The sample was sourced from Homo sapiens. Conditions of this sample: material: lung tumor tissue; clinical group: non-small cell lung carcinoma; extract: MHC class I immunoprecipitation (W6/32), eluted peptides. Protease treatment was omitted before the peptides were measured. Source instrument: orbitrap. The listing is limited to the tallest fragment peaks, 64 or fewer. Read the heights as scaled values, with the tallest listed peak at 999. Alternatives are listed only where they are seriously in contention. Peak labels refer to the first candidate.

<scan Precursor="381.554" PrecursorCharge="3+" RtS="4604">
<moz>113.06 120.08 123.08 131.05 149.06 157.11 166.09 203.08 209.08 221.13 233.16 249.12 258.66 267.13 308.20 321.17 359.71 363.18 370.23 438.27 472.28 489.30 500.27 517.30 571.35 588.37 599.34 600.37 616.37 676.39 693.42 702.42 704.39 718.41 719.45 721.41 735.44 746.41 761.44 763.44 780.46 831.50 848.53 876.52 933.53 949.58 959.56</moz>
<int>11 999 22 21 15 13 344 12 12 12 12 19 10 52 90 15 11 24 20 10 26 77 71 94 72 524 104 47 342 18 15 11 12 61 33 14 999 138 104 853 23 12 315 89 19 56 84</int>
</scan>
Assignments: y1 = 166.09; y2 = 267.13; b2++ = 157.11; b3 = 370.23; b4 = 517.30; b5 = 616.37; b6 = 763.44; b7 = 876.52; y2-H2O = 249.12; b4-NH3 = 500.27; b5-NH3 = 599.34; b6-NH3 = 746.41; b8-H2O = 959.56; a4 = 489.30; a5 = 588.37; a6 = 735.44; a7 = 848.53; F immonium = 120.08
Best hit: RRGFVFITF
Probability: 0.99
Modifications: none
Bond coverage: 7 of 8
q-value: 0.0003
From protein: Heterogeneous nuclear ribonucleoprotein A/B (HNRNPAB, Q99729)
Protein positions: 194-202
Taxon: Homo sapiens
Precursor neutral mass: 1141.640 Da
Order not fixed by the main ion series: none